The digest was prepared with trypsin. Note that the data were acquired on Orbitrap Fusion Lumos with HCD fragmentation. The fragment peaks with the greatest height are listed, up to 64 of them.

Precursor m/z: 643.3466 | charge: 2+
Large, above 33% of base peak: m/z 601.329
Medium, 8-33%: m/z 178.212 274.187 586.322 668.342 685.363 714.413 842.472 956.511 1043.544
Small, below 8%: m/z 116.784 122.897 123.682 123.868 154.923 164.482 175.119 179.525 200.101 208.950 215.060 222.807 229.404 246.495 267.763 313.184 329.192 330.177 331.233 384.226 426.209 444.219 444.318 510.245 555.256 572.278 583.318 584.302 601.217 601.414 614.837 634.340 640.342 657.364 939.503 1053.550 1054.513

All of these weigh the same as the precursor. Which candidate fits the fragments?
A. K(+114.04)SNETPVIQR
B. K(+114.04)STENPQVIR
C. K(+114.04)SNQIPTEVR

C, which is K(+114.04)SNQIPTEVR. The b and y ions that match come to 6 for A, 4 for B and 11 for C.

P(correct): 0.99
Peak labels:
ion	m/z
y1	175.119
y2	274.187
b2	330.177
b3-H2O	426.209
b3	444.219
b4-NH3	555.256
b4	572.278
y5-H2O	583.318
y5-NH3	584.302
y5	601.329
parent-H2O++	634.340
a5	657.364
b5-NH3	668.342
b5	685.363
y6	714.413
y7	842.472
y8	956.511
y9	1043.544